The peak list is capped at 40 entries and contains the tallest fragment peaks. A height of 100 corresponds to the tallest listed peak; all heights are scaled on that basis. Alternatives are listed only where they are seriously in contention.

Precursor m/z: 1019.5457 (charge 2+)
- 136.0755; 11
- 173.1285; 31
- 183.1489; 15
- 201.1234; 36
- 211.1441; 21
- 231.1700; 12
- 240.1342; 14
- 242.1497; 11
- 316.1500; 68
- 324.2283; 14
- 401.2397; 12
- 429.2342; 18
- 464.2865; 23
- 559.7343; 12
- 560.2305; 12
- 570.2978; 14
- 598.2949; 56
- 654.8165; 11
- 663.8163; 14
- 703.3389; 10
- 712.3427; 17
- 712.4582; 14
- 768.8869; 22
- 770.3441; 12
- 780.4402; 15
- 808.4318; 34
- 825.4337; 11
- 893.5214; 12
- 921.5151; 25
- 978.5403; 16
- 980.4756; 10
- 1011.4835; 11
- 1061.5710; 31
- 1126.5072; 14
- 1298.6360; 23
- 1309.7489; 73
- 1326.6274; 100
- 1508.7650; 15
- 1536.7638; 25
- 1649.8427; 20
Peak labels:
173.1285 a2+
183.1489 int PL-CO
201.1234 b2+
211.1441 int PL
231.1700 y2+
242.1497 int LQ
316.1500 b3+
324.2283 int PLL
401.2397 a4+
429.2342 b4+
598.2949 int PRESQ
654.8165 b12-H2O++
663.8163 b12++
703.3389 b13-H2O++
712.3427 b13++
712.4582 y7+
768.8869 b14++
825.4337 b15++
1298.6360 a12+
1309.7489 y12+
1326.6274 b12+
1508.7650 a14+
1536.7638 b14+
1649.8427 b15+
Possible sequences:
#1 SLDLQGDPRESQPLLGTVI (very high, 99%)
Chemical formula: C88H148N24O31
Monoisotopic mass: 2037.0742 Da
Protein match: Liver carboxylesterase 1 (CES1, P23141)
Protein positions: 305-323
Protein's organism: Homo sapiens
Observed mass: 2037.077 Da

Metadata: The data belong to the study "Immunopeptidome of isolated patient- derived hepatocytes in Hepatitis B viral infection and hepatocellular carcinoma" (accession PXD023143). The specimen is from Homo sapiens. The sample: extract: HLA-I bound peptides (immunoprecipitation). The spectra come from peptides that were not subjected to protease digestion. The fragmentation method was HCD, and the measurements were made on Orbitrap Fusion Lumos.